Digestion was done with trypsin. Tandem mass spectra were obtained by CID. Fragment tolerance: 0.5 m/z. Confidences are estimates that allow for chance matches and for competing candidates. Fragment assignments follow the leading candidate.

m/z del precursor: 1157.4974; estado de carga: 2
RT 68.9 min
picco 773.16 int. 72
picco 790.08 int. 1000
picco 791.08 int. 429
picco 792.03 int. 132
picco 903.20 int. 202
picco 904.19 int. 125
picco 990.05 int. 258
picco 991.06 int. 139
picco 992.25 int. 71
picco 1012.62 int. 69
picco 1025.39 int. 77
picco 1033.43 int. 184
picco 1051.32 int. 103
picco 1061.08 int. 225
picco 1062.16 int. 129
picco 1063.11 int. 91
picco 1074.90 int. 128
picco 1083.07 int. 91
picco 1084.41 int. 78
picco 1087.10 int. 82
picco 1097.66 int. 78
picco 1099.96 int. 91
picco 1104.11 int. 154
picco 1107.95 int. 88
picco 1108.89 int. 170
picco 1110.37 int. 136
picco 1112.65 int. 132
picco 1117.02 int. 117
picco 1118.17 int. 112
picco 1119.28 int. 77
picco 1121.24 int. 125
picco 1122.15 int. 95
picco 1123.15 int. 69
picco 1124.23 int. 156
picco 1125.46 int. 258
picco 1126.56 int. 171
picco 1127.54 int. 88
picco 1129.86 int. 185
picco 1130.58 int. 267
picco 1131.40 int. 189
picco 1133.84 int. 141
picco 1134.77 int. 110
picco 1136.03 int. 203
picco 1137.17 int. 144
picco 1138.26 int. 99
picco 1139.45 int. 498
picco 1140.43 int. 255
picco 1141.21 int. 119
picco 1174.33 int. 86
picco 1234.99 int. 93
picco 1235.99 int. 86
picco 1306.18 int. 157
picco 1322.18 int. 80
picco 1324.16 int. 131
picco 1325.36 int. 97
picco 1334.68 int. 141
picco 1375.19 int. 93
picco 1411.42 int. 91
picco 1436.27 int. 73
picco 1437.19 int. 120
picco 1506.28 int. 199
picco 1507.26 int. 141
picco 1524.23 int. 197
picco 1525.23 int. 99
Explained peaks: [(790.08, "y6+"), (903.20, "y7+ +L"), (990.05, "y8+ +S"), (1061.08, "y9+ +A"), (1174.33, "y10+ +L"), (1436.27, "y12+ +DF"), (1324.16, "b13+"), (1411.42, "b14+ +S"), (1524.23, "b15+ +L"), (773.16, "y6-NH3+"), (1097.66, "y20-H2O++"), (791.08, "y6+ isotope"), (904.19, "y7+ isotope"), (991.06, "y8+ isotope"), (1062.16, "y9+ isotope"), (1525.23, "b15+ isotope")]
Best hit: TGGPAESYDDFLASLPENDC[Carbamidomethyl]R
Conf.: probable, 90%
Other candidates: n/a
Elemental formula: C97H144N26O38S
Calculated mass: 2312.9856 Da
Precursor mass error: -2.3 ppm
Share of listed intensity explained: 34%
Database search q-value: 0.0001
Order not shown by the fragments: T1-D9, D10-F11, P16-R21